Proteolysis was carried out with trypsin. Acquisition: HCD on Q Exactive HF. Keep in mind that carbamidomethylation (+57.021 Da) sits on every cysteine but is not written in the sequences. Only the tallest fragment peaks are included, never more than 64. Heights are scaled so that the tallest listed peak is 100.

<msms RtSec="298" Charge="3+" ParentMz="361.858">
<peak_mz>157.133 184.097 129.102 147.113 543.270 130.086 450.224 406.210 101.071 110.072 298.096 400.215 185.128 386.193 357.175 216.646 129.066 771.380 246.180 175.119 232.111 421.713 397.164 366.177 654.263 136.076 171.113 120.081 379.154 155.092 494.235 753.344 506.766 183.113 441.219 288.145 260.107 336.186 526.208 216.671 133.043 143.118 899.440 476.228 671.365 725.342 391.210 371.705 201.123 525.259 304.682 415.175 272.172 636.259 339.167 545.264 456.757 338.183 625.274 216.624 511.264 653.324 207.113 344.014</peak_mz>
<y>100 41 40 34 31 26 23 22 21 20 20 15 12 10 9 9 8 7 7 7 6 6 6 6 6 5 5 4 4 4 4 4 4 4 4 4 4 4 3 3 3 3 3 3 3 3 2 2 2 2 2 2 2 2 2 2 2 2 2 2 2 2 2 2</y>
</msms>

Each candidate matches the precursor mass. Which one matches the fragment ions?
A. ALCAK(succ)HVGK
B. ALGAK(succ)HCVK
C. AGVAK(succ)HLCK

It's B: ALGAK(succ)HCVK. Matched b and y ions per candidate: 5 for A, 11 for B and 3 for C.

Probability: 0.99
Fragment assignments: a2 (157.133), y1-H2O (129.102), y1 (147.113), y4 (543.270), y1-NH3 (130.086), y7 2+ (450.224), y3 (406.210), internal GA-CO (101.071), immonium H (110.072), internal HC (298.096), b2 (185.128), y5 2+ (386.193), internal GAK(succ) (357.175), internal GA (129.066), y5 (771.380), y2 (246.180), internal CV-CO (232.111), y6 2+ (421.713), internal HCV (397.164), internal K(succ)H (366.177), internal LG (171.113), internal GAK(succ)H (494.235), y8 2+ (506.766), internal CV (260.107), internal K(succ)HC (526.208), immonium C(cam) (133.043), internal LG-CO (143.118), y7 (899.440), y4-H2O (525.259), internal K(succ)H-CO (338.183), internal K(succ)HCV (625.274)